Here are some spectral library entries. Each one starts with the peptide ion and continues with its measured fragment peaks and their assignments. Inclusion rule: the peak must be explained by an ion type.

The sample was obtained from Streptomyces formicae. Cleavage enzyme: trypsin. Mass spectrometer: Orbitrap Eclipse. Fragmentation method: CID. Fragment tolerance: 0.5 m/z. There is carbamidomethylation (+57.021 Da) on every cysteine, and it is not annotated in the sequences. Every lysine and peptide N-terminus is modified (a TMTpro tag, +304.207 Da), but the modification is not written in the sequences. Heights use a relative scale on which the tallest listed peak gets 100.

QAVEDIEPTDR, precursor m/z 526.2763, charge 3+
244.71 (8) = y4²⁺
424.16 (31) = b5²⁺
433.23 (20) = b1
480.78 (82) = b6²⁺
487.61 (12) = y8²⁺
488.26 (100) = y4
489.21 (12) = y4 iso1
504.39 (29) = b2
545.41 (42) = b7²⁺
603.39 (26) = b3
604.32 (6) = b3 iso1
617.33 (63) = y5
618.28 (20) = y5 iso1
730.30 (7) = y6
732.47 (10) = b4
845.34 (7) = y7
847.43 (37) = b5
848.45 (8) = b5 iso1
974.54 (7) = y8
Certainty: 99%

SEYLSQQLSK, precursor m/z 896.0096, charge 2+
392.18 (10) = b1
451.29 (34) = y1
503.30 (6) = b2-H2O
521.26 (21) = b2
538.31 (60) = y2
651.43 (51) = y3
684.34 (40) = b3
762.49 (11) = y4-NH3
779.42 (37) = y4
780.57 (7) = y4 iso1
797.49 (59) = b4
866.35 (10) = b5-H2O
884.59 (19) = b5
887.47 (45) = precursor-H2O²⁺
907.50 (11) = y5
976.56 (7) = y6-H2O
994.56 (100) = y6
1012.47 (41) = b6
1107.66 (26) = y7
1140.55 (61) = b7
1141.48 (10) = b7 iso1
1253.65 (71) = b8
1270.70 (40) = y8
1271.63 (9) = y8 iso1
1322.66 (10) = b9-H2O
1340.63 (49) = b9
1399.75 (21) = y9
Certainty: 99%